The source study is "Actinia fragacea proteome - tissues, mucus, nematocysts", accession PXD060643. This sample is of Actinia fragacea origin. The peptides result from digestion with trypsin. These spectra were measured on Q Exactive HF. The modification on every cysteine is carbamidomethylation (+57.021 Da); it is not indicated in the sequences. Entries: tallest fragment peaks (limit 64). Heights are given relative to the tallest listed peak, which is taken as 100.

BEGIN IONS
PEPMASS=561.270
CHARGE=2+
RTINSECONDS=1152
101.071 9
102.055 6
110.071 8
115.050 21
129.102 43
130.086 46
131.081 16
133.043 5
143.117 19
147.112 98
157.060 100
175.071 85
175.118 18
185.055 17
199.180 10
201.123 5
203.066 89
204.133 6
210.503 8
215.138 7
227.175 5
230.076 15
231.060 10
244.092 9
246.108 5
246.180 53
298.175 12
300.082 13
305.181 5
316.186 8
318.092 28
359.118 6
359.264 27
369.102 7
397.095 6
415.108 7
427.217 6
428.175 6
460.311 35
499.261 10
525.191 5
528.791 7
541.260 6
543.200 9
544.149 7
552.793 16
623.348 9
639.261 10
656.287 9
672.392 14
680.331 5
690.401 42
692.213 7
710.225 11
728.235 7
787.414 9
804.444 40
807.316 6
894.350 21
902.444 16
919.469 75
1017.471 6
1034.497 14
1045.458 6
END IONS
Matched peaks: imm E 102.06; y1-18 129.10; y1-17 130.09; y1 147.11; a2 175.07; b2-18 185.06; b2 203.07; internal TL 215.14; internal DN 230.08; internal DD 231.06; internal NE 244.09; y2 246.18; internal TTL-18 298.18; b3-18 300.08; internal TTL 316.19; b3 318.09; internal DNE 359.12; y3 359.26; b4-17 415.11; y4 460.31; b5-17 544.15; y6-18 672.39; y6 690.40; y7-17 787.41; y7 804.44; y8-17 902.44; y8 919.47; y9-17 1017.47; y9 1034.50
Peptide: SDDNETTLVK
Match probability: 99%
Not ruled out: nothing close
Chemical formula: C45H76N12O21 | Theoretical neutral mass: 1120.5248 Da | Bond coverage: 8 of 9 | Residues the ladder does not order: E5-T6